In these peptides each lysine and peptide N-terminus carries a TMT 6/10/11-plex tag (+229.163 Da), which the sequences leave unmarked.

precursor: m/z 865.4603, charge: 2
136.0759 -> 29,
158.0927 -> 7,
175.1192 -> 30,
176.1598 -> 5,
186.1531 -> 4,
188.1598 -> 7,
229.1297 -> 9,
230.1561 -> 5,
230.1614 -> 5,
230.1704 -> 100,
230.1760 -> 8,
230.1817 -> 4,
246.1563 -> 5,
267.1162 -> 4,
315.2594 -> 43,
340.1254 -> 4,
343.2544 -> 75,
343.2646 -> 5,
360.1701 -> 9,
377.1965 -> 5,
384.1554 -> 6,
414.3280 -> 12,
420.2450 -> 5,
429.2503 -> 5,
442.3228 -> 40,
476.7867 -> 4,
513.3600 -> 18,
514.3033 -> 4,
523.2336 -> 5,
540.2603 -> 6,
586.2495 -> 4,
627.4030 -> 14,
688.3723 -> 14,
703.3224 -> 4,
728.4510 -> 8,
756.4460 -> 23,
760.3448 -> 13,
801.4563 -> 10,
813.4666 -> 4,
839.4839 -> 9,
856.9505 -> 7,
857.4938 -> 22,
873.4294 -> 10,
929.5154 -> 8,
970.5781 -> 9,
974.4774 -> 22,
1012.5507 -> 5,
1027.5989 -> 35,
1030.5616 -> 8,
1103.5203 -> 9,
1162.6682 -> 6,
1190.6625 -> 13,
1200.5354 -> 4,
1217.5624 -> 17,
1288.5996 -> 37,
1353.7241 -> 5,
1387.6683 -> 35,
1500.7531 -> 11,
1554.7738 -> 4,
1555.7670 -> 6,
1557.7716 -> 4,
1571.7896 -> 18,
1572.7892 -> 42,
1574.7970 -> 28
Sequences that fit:
  LVANETLGYYMAR (high)
Mods: only the fixed ones
Calculated monoisotopic mass: 1728.9072 Da
Mass error: -0.7 ppm
Intensity explained: 75%
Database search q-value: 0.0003
Protein match: Glycine--tRNA ligase (GlyRS, Q9VUK8)
Organism: Drosophila melanogaster
Observed mass: 1728.906 Da
Annotated peaks: imm. Y 136.0759; y(1)-NH3 158.0927; y(1) 175.1192; y(2)-NH3 229.1297; tag ion 230.1704; y(2) 246.1563; a(1) 315.2594; b(1) 343.2544; y(3)-NH3 360.1701; y(3) 377.1965; internal GYY 384.1554; a(2) 414.3280; b(2) 442.3228; b(3) 513.3600; y(4)-NH3 523.2336; y(4) 540.2603; b(4) 627.4030; y(5) 703.3224; a(5) 728.4510; b(5) 756.4460; y(6) 760.3448; b(6)-H2O 839.4839; p-NH3++ 856.9505; b(6) 857.4938; y(7) 873.4294; b(7) 970.5781; y(8) 974.4774; b(8) 1027.5989; y(9) 1103.5203; a(9) 1162.6682; b(9) 1190.6625; y(10)-NH3 1200.5354; y(10) 1217.5624; y(11) 1288.5996; b(10) 1353.7241; y(12) 1387.6683

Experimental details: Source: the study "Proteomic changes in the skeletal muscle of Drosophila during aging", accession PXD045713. The sample under study is from Drosophila melanogaster. Sample details: run type: fraction series; strain: w1118; material: thorax (skeletal muscle), male; mixed conditions: age 1 week and 8 weeks; fraction: 3. Enzymatic digestion was performed using trypsin. Fragmentation by HCD; spectra measured on Orbitrap Fusion.